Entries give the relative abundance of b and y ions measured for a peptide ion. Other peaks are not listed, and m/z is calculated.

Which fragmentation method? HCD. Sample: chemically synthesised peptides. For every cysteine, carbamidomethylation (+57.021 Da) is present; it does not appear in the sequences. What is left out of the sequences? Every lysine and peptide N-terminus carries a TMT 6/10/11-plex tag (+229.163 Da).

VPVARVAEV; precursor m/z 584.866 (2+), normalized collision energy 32
247.129 1 y2+
318.166 1 y3+
329.239 100 b1+
376.753 11 b5++
420.751 2 y8++
426.291 2 b2+
461.805 4 b7++
525.360 6 b3+
526.327 21 b8++
596.397 2 b4+
644.373 1 y6+
840.494 51 y8+

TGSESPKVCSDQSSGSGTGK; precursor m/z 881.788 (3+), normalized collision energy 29
331.218 12 b1+
376.276 8 y1+
433.297 12 y2+
475.271 8 b3+
534.345 8 y3+
573.332 16 b7++
591.366 12 y4+
604.314 20 b4+
622.866 20 b8++
678.398 8 y5+
691.346 12 b5+
702.881 8 b9++
735.420 16 y6+
803.911 100 b11++
822.452 20 y7+
867.940 20 b12++
909.484 16 y8+
911.456 12 b13++
977.009 24 y15++
983.483 8 b15++
1020.525 32 y16++
1037.542 40 y9+
1128.562 12 y18++
1157.073 20 y19++
1239.601 12 y11+
1399.632 12 y12+

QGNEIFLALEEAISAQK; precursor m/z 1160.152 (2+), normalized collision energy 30
358.229 42 b1+
376.276 86 y1+
415.250 10 b2+
504.334 45 y2+
529.293 17 b3+
575.371 37 y3+
658.336 67 b4+
662.403 100 y4+
771.420 76 b5+
775.488 31 y5+
846.525 43 y6+
918.488 71 b6+
975.567 40 y7+
1031.572 86 b7+
1102.609 74 b8+
1104.610 50 y8+
1215.693 43 b9+
1217.694 61 y9+
1288.731 67 y10+
1344.736 35 b10+
1401.815 47 y11+
1473.779 30 b11+
1544.816 32 b12+
1548.883 58 y12+
1657.900 31 b13+
1661.968 21 y13+
1744.932 9 b14+
1791.010 5 y14+
1815.969 4 b15+
1944.028 13 b16+
1962.074 14 y16+

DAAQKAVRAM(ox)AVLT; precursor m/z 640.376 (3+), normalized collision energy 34
120.066 80 y1+
233.150 80 y2+
345.197 100 b1+
416.234 20 b2+
486.798 80 b5++
522.316 100 b6++
571.850 80 b7++
649.901 20 b8++
685.419 20 b9++
794.456 40 b11++
843.990 40 b12++

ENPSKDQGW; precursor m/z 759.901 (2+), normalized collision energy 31
205.097 1 y1+
359.213 17 b1+
473.256 36 b2+
507.803 9 b5++
523.777 3 y7++
565.316 100 b6++
570.308 2 b3+
580.799 2 y8++
629.346 29 b7++
657.341 8 b4+
657.856 27 b8++
862.462 6 y5+
949.494 6 y6+
1046.547 55 y7+
1129.625 4 b6+
1160.590 21 y8+

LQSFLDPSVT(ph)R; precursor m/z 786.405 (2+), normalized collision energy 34
175.119 21 y1+
343.254 17 b1+
471.313 14 b2+
558.345 7 b3+
639.286 11 y5+
705.413 7 b4+
818.497 6 b5+
933.524 100 b6+
1117.609 1 b8+

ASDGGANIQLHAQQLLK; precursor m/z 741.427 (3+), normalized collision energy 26
376.276 28 y1+
489.360 32 y2+
503.266 47 b3+
533.832 25 y7++
590.374 6 y8++
602.444 19 y3+
647.341 61 b11++
682.860 75 b12++
688.346 6 b6+
730.502 26 y4+
746.889 63 b13++
802.389 7 b7+
810.918 48 b14++
858.561 40 y5+
860.507 100 y14++
867.460 53 b15++
915.473 9 b8+
918.020 6 y15++
924.002 42 b16++
929.598 42 y6+
1043.532 13 b9+
1066.657 20 y7+
1156.616 22 b10+

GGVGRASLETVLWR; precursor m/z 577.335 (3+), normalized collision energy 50
175.119 100 y1+
287.192 12 b1+
328.706 8 b5++
344.213 30 b2+
361.198 14 y2+
407.740 5 b7++
443.282 32 b3+
464.282 10 b8++
474.282 10 y3+
500.303 22 b4+
528.804 32 b9++
573.351 6 y4+
579.327 10 b10++
674.398 14 y5+
803.441 10 y6+
814.473 4 b7+
916.525 4 y7+
1003.557 5 y8+
1056.600 6 b9+
1074.594 9 y9+

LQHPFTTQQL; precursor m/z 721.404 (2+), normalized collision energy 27
132.102 1 y1+
260.160 22 y2+
343.254 4 b1+
388.219 9 y3+
426.750 10 b5++
471.313 15 b2+
477.274 11 b6++
489.267 6 y4+
527.798 11 b7++
590.314 5 y5+
591.827 49 b8++
608.372 78 b3+
655.856 100 b9++
705.424 2 b4+
834.436 20 y7+
852.493 15 b5+
953.541 9 b6+
971.495 2 y8+
1054.588 6 b7+
1182.647 10 b8+

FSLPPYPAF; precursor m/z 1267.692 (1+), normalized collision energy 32
334.176 13 y3+
377.239 10 b1+
464.271 47 b2+
497.239 4 y4+
577.355 74 b3+
594.292 5 y5+
674.407 14 b4+
691.345 100 y6+
771.460 2 b5+
804.429 1 y7+
934.524 16 b6+
1102.613 3 b8+

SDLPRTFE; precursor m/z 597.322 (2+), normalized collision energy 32
148.060 6 y1+
295.129 14 y2+
317.202 5 b1+
396.177 2 y3+
399.737 25 b5++
432.229 100 b2+
450.261 13 b6++
523.795 26 b7++
545.313 57 b3+
642.366 3 b4+
649.330 22 y5+
762.414 95 y6+
877.441 8 y7+